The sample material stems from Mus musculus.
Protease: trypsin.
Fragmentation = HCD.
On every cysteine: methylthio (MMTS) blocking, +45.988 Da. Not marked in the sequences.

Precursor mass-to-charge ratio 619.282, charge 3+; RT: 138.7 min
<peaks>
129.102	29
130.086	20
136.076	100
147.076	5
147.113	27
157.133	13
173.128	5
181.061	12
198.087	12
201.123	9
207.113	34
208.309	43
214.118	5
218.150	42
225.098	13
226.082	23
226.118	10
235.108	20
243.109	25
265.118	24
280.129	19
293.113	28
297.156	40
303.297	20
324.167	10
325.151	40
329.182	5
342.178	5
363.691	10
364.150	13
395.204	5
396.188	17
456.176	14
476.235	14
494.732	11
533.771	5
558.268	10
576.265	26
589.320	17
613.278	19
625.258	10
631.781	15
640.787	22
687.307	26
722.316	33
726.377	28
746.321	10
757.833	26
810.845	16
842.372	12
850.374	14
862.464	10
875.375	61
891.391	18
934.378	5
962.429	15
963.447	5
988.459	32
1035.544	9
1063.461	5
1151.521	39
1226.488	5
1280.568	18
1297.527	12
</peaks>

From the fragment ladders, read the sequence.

Charge 3+ and m/z 619.282 put the neutral mass of the precursor at 1854.824 Da.

From the C-terminus, the y series, with water plus one proton (19.018) as its origin:
y1 147.113: +128.095 = K
y2 218.150: +71.037 = A
y4 476.235: +258.085 = maybe E + E
y5 589.320: +113.085 = L/I
y6 726.377: +137.057 = H
y7 875.375: +148.998 = C(+45.99)
y8 988.459: +113.084 = L/I
y9 1151.521: +163.062 = Y
y10 1280.568: +129.047 = E
The last y ion falls 575.26 short of MH+, which corresponds to a stretch of undetermined residues

b ladder, starting at 1.007 for a proton, read from the N-terminus:
b2 243.109: +242.102 = possibly N + Q
b3 342.178: +99.069 = V

b 342.178 plus y 1280.568 differs from the neutral mass plus two protons by 234.09 = possibly A + Y, or F + S, or H + P

Sequence with mass gaps: {242.102}V{234.09}EYLCHL{258.085}AK. Any L could be I.

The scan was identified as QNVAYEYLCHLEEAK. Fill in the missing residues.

Gap 242.102 -> QN (242.102)
Gap 234.09 -> AY (234.100)
Gap 258.085 -> EE (258.085)
Its calculated mass is 1854.828 Da, and the precursor gives 1854.824.

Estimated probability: 0.99
Fragment assignments: 129.102 y1-H2O, 130.086 y1-NH3, 136.076 imm(Y), 147.113 y1, 201.123 y2-NH3, 207.113 internal-AY-CO, 214.118 internal-NV, 218.150 y2, 225.098 b2-H2O, 226.082 b2-NH3, 235.108 internal-AY, 243.109 b2, 265.118 internal-YE-CO, 293.113 internal-YE, 324.167 b3-H2O, 325.151 b3-NH3, 329.182 y3-H2O, 342.178 b3, 363.691 y6++, 364.150 internal-AYE, 395.204 b4-H2O, 396.188 b4-NH3, 456.176 internal-YEY, 476.235 y4, 494.732 y8++, 558.268 b5-H2O, 576.265 y9++, 589.320 y5, 613.278 precursor-H2O+++, 625.258 b10-H2O++, 631.781 y10-H2O++, 640.787 y10++, 687.307 b6-H2O, 722.316 y11++, 726.377 y6, 746.321 b12-H2O++, 757.833 y12++, 810.845 b13-H2O++, 850.374 b7-H2O, 875.375 y7, 988.459 y8, 1151.521 y9, 1280.568 y10